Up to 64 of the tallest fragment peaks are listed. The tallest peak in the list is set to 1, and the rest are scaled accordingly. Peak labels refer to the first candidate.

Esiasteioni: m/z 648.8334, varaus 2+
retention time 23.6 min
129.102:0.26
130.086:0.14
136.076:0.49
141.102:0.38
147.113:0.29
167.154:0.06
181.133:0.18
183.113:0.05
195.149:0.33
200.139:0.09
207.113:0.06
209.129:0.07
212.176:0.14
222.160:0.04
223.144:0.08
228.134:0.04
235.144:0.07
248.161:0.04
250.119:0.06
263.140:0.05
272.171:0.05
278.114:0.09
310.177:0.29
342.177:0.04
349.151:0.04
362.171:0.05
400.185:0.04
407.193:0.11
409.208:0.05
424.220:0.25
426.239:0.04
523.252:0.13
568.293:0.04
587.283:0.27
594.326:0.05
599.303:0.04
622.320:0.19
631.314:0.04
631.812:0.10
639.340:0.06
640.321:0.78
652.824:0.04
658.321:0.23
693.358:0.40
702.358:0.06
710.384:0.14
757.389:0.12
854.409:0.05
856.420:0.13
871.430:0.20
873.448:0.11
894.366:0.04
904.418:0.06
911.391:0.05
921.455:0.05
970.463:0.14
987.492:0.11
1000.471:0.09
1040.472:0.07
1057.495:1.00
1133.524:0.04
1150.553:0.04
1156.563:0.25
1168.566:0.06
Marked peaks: 147.113 (y1), 310.177 (y2), 424.220 (y3), 1168.566 (y10), 873.448 (b8), 987.492 (b9), 1150.553 (b10), 129.102 (y1-H2O), 130.086 (y1-NH3), 407.193 (y3-NH3), 856.420 (b8-NH3), 970.463 (b9-NH3), 1133.524 (b10-NH3), 640.321 (precursor-NH3 2+), 136.076 (Imm-Y)
Proposed sequence: KEVNPFTGNYK, 90%
Modified residues: none | Formula: C59H89N15O18 | Monoisotopic mass: 1295.6510 Da | Precursor mass error: +1.0 ppm | Share of listed intensity explained: 35% | Bonds covered: 4 of 10 | Taxon: Flavobacterium johnsoniae

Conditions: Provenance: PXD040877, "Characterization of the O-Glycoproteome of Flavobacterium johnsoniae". In terms of species, the sample is from Flavobacterium johnsoniae UW101. Sample conditions: strain: UW101; extract: SDS-PAGE gel bands, trypsin digest. The proteins had been digested by trypsin. Data acquired on Orbitrap Fusion Lumos.